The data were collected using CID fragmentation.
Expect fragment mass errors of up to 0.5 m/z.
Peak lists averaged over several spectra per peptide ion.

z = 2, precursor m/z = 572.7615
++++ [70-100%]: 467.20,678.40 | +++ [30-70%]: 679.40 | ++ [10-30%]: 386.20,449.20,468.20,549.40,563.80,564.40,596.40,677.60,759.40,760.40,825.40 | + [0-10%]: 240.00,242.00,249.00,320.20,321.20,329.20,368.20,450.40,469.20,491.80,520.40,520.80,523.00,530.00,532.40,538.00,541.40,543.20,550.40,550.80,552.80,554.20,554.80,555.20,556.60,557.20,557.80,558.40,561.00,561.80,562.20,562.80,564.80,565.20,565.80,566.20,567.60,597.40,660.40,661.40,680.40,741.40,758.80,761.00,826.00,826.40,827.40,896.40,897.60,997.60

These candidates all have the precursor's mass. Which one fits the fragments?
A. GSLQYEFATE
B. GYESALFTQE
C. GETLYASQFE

GSLQYEFATE, listed as A.

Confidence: 99%
Peak identities:
678.40  b6
467.20  y4
679.40  b6 M+1
563.80  precursor-H2O++
759.40  y6
596.40  y5
549.40  b5
468.20  y4 M+1
449.20  y4-H2O
386.20  b4
825.40  b7
760.40  y6 M+1
660.40  b6-H2O
896.40  b8
320.20  y3
597.40  y5 M+1
550.40  b5 M+1
450.40  y4-H2O M+1
741.40  y6-H2O
997.60  b9
368.20  b4-H2O
897.60  b8 M+1